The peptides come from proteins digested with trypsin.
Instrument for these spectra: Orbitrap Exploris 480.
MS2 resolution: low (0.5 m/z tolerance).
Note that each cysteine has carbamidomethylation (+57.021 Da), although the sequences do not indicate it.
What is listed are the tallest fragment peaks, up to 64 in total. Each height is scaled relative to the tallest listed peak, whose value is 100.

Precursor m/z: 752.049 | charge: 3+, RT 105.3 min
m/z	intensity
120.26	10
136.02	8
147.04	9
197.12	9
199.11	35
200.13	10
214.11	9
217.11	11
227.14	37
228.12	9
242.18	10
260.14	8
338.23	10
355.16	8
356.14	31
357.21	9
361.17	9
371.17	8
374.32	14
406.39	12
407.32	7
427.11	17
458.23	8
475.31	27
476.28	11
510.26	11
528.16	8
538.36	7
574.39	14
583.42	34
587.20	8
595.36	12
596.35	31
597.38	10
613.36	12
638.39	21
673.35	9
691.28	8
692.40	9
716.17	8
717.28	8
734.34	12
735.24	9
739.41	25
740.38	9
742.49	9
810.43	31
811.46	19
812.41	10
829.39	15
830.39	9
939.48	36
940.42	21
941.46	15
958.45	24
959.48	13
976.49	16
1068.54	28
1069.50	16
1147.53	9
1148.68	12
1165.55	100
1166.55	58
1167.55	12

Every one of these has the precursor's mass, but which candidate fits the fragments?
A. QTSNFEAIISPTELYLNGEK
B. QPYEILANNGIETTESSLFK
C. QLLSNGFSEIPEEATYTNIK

The answer is C, QLLSNGFSEIPEEATYTNIK. Ion matches (b and y): 1 for A, 6 for B and 15 for C.

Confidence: 99%
Fragment annotation: 1165.55: y10, 1166.55: y10+i, 939.48: y8, 583.42: y10²⁺, 810.43: y7, 596.35: b6-NH3, 1068.54: y9, 475.31: y4, 739.41: y6, 958.45: b9-H2O, 940.42: y8+i, 638.39: y5, 811.46: y7+i, 976.49: b9, 1069.50: y9+i, 829.39: b8-H2O, 374.32: y3, 613.36: b6, 595.36: b6-H2O, 476.28: y4+i, 242.18: b2, 597.38: b6-NH3+i, 338.23: b3-NH3, 740.38: y6+i, 147.04: y1, 742.49: b7-H2O, 214.11: a2, 458.23: y4-NH3, 260.14: y2, 355.16: b3, 136.02: Imm-Y, 538.36: b5-H2O